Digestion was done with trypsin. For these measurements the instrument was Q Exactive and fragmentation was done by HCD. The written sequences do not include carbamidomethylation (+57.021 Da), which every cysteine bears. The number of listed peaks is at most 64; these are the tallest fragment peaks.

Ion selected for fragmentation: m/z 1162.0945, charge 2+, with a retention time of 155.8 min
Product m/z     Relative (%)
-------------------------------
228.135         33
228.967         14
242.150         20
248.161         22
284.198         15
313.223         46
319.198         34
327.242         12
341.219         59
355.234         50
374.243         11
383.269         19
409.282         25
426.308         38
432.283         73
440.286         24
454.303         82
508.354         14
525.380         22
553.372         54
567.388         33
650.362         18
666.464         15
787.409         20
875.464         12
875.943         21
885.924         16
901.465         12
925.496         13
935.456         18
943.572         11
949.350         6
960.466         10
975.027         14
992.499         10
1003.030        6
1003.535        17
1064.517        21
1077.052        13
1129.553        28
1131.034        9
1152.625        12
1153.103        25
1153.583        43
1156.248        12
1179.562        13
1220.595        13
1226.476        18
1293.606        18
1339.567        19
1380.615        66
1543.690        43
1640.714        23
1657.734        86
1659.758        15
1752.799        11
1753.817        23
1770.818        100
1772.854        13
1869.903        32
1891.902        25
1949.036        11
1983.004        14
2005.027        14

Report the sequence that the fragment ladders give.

The precursor at m/z 1162.0945, charge 2+, has a neutral mass of 2322.174 Da.

y ions in order from the C-terminus, measured from water plus a proton (19.018):
y2 248.161: +229.143 = possibly K + T (order not shown)
y3 319.198: +71.037 = A
y4 432.283: +113.085 = L/I
y? 650.362: +218.079 = possibly A + M(+15.99), or M + S (order not shown)
y? 787.409: +137.047 = H
y? 901.465: +114.056 = N
y? 1064.517: +163.052 = Y
y? 1179.562: +115.045 = D
y? 1293.606: +114.044 = N
y? 1543.690: +250.084 = possibly S + Y (order not shown)
y? 1657.734: +114.044 = N
y? 1770.818: +113.084 = L/I
y? 1869.903: +99.085 = V
y? 1983.004: +113.101 = L/I
Step from the final y ion to the whole peptide (MH+): 340.18 = a gap, left open

b ladder as read from the N-terminus, with a proton (1.007) as the base:
b? 228.135: +227.128 = possibly A + R, or L/I + N, or Q + V (order not shown)
b? 341.219: +113.084 = L/I
b? 454.303: +113.084 = L/I
b? 553.372: +99.069 = V
b? 666.464: +113.092 = L/I
b? 943.572: +277.108 = possibly N + Y (order not shown)
b? 1891.902: +948.330 = a gap, left open

Given the precursor mass, the b ion at 943.572 and the y ion at 1543.690 break bonds that are 163.07 apart: Y
Given the precursor mass, the b ion at 943.572 and the y ion at 1293.606 break bonds that are 87.01 apart: S

Putting the steps together: [227.128 Da]LLVLNYSNDYNH[218.079 Da]LA[229.143 Da]. This is not a full sequence. I and L are not distinguished.

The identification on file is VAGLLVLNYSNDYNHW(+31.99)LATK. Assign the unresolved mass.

- VAG: calculated 227.127, observed 227.128
- W(+31.99): calculated 218.069, observed 218.079
- TK: calculated 229.143, observed 229.143
Total: 2322.164 Da calculated, 2322.174 Da from the precursor.

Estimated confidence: 0.90
Fragment annotation: 228.135: b3; 242.150: internal-AGL; 248.161: y2; 284.198: internal-GLL; 313.223: a4; 319.198: y3; 341.219: b4; 355.234: internal-AGLL; 383.269: internal-GLLV; 426.308: a5; 432.283: y4; 440.286: internal-LVLN; 454.303: b5; 525.380: a6; 553.372: b6; 650.362: y5; 666.464: b7; 787.409: y6; 885.924: y14^2+; 901.465: y7; 935.456: y15^2+; 943.572: b9; 1064.517: y8; 1077.052: y18^2+; 1153.103: precursor-H2O^2+; 1153.583: precursor-NH3^2+; 1179.562: y9; 1293.606: y10; 1380.615: y11; 1543.690: y12; 1640.714: y13-NH3; 1657.734: y13; 1752.799: y14-H2O; 1753.817: y14-NH3; 1770.818: y14; 1869.903: y15; 1891.902: b16; 1983.004: y16; 2005.027: b17